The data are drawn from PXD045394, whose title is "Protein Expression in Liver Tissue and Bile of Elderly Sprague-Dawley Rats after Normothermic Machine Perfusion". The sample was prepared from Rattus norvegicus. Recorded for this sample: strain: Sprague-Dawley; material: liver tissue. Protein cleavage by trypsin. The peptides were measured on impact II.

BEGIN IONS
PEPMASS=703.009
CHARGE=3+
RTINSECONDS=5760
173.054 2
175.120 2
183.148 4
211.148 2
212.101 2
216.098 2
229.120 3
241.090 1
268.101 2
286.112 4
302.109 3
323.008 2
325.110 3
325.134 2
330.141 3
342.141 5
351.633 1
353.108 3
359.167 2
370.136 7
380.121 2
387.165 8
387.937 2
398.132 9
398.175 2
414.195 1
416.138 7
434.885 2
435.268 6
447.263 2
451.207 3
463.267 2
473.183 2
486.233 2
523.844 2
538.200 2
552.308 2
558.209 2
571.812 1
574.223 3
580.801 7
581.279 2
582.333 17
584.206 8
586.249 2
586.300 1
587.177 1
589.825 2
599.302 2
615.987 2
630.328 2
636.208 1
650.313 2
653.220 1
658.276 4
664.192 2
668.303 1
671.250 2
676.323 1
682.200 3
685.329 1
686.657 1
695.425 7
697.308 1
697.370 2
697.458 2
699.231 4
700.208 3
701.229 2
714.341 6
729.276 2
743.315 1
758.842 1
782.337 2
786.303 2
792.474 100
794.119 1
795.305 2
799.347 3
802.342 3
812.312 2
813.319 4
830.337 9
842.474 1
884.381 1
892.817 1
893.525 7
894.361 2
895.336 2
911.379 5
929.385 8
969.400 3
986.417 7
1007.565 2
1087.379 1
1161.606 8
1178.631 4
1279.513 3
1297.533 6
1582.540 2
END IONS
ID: EDGNWDLVGNNTPIFFIR
Assignment confidence: secure
Mods: none; Elemental formula: C96H139N25O29; Calculated monoisotopic mass: 2106.0171 Da; Matched intensity: 61%; Bonds covered: 11 of 17; Specificity: one end was not made by the enzyme; Residues the ladder does not order: E1-N4, W5-L7, F16-I17
Fragment annotation:
| m/z | ion |
|---|---|
| 173.05 | int DG |
| 175.12 | y1 |
| 216.10 | int NT |
| 229.12 | int DL |
| 286.11 | int GNN |
| 330.14 | int NNT |
| 398.13 | b4-H2O |
| 416.14 | b4 |
| 435.27 | y3 |
| 447.26 | y7++ |
| 552.31 | y9-H2O++ |
| 582.33 | y4 |
| 584.21 | b5-H2O |
| 589.83 | y10++ |
| 695.43 | y5 |
| 699.23 | b6-H2O |
| 700.21 | b6-NH3 |
| 792.47 | y6 |
| 812.31 | b7-H2O |
| 813.32 | b7-NH3 |
| 830.34 | b7 |
| 893.53 | y7 |
| 911.38 | b8-H2O |
| 929.39 | b8 |
| 969.40 | b9-NH3 |
| 986.42 | b9 |
| 1007.57 | y8 |
| 1161.61 | y10-NH3 |
| 1178.63 | y10 |
| 1297.53 | b12-H2O |